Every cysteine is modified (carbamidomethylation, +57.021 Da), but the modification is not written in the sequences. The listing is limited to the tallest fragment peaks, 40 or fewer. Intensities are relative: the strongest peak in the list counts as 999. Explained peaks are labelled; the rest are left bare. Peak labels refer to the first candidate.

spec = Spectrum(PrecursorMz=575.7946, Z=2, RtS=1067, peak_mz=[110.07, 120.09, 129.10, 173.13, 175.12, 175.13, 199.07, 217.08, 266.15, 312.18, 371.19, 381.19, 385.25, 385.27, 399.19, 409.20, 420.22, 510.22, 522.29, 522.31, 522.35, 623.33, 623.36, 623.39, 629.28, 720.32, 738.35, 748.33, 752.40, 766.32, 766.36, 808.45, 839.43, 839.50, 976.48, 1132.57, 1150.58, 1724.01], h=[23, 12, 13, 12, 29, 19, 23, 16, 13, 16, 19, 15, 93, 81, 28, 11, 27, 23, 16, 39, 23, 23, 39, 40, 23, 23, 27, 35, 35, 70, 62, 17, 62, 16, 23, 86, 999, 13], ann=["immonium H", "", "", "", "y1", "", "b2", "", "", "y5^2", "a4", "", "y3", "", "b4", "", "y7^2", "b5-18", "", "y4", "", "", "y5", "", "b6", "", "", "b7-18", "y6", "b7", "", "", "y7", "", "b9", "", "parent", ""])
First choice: [Gln->pyro-Glu]-QSLSETHPIR
Confidence: secure, 99%
PTMs: cyclisation to pyroglutamate on the N-terminus | Chemical formula: C49H79N15O17 | Bonds covered: 7 of 9 | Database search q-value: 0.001 | Protein match: 14-3-3 domain-containing protein (T265_06616, A0A074ZFH9) | Species: Opisthorchis viverrini | Residues whose order the peaks leave open: Q1-S2, P8-I9

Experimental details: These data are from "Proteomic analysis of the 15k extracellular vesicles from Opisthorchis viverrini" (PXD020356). The specimen is from Opisthorchis viverrini. Sample details: material: extracellular vesicles pelleting at 15,000 g (microvesicles); extract: EV cargo (luminal) proteins. The peptides result from digestion with trypsin. The instrument was TripleTOF 6600.